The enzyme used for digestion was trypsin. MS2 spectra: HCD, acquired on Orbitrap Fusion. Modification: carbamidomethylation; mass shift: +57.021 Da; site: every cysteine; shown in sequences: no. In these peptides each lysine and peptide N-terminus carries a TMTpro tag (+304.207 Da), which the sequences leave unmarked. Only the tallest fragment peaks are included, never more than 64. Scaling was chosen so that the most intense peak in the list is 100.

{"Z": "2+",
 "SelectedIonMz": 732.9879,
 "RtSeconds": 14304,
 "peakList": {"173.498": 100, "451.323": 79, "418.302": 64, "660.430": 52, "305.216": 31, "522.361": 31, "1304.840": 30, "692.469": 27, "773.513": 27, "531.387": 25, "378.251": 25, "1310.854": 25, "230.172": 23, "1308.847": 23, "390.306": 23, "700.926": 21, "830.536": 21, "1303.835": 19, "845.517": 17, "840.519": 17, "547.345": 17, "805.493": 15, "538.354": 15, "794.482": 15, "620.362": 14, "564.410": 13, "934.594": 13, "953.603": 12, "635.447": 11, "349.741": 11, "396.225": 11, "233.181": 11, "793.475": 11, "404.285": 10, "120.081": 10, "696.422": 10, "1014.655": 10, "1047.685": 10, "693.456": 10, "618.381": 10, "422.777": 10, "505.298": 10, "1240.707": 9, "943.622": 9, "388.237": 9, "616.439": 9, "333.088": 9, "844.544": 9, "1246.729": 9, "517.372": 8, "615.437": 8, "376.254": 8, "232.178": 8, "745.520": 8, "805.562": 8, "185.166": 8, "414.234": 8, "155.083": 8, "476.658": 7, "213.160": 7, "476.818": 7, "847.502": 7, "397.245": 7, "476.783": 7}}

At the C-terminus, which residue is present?
Lysine (K).

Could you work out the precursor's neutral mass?
The calculation (m/z − 1.00728) × 2 returns 1463.961 Da.

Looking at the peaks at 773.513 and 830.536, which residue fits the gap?
The difference is 57.023, which corresponds to glycine (G), residue mass 57.021.

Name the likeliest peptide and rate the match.
LIEIGLAK (prob. 99%)

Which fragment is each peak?
y1 at 451.323 | b1 at 418.302 | b3 at 660.430 | tag ion at 305.216 | y2 at 522.361 | y4 at 692.469 | b4 at 773.513 | b2 at 531.387 | a1 at 390.306 | b5 at 830.536 | y6 at 934.594 | y3 at 635.447 | b7 at 1014.655 | y7 at 1047.685 | b6 at 943.622 | a4 at 745.520

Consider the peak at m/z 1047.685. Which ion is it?
Ion y7 is the peak at m/z 1047.685: the last 7 residues (IEIGLAK), charge 1+.

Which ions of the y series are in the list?
y1, y2, y3, y4, y6 and y7.

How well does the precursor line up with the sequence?
Error +2.7 ppm vs. calculated m/z 732.9859.